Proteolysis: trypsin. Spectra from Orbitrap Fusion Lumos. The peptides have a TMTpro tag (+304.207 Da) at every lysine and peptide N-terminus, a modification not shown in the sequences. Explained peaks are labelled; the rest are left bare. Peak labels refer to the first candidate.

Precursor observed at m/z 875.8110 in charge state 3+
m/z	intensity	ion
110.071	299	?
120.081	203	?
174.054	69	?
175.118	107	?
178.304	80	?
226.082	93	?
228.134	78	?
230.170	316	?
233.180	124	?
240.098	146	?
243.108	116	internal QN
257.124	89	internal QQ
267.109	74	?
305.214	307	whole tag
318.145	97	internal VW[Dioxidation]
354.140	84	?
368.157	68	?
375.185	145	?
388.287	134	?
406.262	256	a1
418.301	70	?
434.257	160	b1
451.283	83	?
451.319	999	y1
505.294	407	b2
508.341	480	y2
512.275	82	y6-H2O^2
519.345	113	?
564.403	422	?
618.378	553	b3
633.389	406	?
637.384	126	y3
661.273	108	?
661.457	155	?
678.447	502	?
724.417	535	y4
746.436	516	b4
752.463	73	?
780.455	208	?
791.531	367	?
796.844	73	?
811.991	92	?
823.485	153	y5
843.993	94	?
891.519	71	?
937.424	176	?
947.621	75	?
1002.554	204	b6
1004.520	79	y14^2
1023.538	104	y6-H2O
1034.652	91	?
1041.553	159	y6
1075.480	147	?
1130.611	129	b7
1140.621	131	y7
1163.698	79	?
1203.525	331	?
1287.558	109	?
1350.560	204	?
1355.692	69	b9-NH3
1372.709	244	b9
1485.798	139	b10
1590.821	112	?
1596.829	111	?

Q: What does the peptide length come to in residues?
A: Residues: 17.

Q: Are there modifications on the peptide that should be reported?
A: Yes. Reportable: dioxidation on W12.

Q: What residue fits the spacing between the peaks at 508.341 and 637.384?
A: Taking the difference yields 129.043, in agreement with glutamate (E), residue mass 129.043.

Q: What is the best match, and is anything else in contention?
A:
1. EAIQQQQNQLVW[Dioxidation]VSEGK | fairly high

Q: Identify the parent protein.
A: Tight junction protein 1 (Tjp1, P39447), residues 788 to 804.

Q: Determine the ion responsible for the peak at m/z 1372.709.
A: The ion observed at m/z 1372.709 is b9. It represents the first 9 residues (EAIQQQQNQ), charge 1+.